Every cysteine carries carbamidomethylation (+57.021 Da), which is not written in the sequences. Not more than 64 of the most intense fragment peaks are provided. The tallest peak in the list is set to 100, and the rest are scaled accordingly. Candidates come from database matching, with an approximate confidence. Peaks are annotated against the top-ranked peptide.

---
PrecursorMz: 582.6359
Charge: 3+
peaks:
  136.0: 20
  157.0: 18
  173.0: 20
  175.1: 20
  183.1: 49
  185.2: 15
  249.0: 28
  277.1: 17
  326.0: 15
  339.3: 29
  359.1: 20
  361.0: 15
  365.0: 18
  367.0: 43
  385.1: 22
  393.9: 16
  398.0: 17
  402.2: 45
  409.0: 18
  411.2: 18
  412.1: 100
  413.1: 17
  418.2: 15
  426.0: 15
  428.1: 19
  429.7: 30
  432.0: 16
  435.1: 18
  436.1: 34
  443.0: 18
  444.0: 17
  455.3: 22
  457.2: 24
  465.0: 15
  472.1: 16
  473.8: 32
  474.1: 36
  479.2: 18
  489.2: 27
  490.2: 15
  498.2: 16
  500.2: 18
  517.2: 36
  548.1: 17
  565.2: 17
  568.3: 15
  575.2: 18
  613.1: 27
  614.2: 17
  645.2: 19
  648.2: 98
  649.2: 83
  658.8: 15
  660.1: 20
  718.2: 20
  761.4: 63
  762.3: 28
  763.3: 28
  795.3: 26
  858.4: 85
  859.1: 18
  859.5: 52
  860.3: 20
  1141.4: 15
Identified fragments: y1 +R at 175.1; y3 +NI at 402.2; y4 +D at 517.2; y5 +M at 648.2; y6 +L at 761.4; y7 +P at 858.4; y7(2+) at 429.7; b3 +LCS at 361.0; b4 +L at 474.1; y1-18 at 157.0; y4-17 at 500.2; y3-17 or b7-18(2+) at 385.1; y6+i at 762.3
First choice: LCSLLAETPLMDNIR
Conf.: very high, 99%
Elemental formula: C74H128N20O24S2
Precursor error: +0.4 ppm
Intensity explained: 30%
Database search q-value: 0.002
Order taken from the database: L1-S3, L5-T8, N13-I14

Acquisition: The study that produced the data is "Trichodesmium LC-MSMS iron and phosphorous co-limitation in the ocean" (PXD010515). Sample source (organism): Trichodesmium erythraeum IMS101. Proteins were proteolysed with trypsin. The mass spectrometer used for acquisition was Orbitrap Fusion. Fragments were measured at unit resolution, so match them within 0.5 m/z.